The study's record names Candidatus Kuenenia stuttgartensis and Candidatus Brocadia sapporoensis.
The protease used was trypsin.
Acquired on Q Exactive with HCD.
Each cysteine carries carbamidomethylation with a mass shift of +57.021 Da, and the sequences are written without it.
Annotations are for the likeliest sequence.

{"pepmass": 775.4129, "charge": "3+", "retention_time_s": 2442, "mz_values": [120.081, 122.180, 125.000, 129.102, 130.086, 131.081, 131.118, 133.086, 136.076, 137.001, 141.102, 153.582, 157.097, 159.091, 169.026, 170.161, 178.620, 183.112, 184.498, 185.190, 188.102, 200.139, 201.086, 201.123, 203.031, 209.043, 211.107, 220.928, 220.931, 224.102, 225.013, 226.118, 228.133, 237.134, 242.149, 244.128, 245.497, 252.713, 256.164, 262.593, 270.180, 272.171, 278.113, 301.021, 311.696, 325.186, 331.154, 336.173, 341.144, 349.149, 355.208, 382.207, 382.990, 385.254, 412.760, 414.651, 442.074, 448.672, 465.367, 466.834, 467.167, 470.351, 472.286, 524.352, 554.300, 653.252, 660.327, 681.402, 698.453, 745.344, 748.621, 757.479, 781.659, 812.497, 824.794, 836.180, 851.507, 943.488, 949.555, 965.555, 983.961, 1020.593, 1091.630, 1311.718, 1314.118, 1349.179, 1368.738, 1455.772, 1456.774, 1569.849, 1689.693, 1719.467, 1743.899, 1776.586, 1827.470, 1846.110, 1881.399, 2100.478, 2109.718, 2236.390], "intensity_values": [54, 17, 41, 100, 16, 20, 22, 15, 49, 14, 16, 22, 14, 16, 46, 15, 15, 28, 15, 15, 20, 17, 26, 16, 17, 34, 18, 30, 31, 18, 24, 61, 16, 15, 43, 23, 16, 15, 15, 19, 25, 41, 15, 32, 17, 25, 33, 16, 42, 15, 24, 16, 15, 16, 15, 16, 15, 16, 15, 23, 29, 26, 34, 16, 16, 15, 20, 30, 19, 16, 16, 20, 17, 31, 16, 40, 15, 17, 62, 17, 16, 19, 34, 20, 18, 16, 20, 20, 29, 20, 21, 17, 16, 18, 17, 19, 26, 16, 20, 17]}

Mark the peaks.
a2 = 129.102, imm Y = 136.076, b2 = 157.097, y4-NH3++ = 228.133, b3 = 270.180, y2 = 272.171, internal GGY = 278.113, internal GGYA = 349.149, y3 = 385.254, y4 = 472.286, y6 = 698.453, y7 = 812.497, y8 = 949.555, y9 = 1020.593, y10 = 1091.630, y12 = 1311.718, y13 = 1368.738, y14 = 1455.772, y14 iso1 = 1456.774

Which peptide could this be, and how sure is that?
GVIQSAAELSGGYAAHNLLSLPR 99%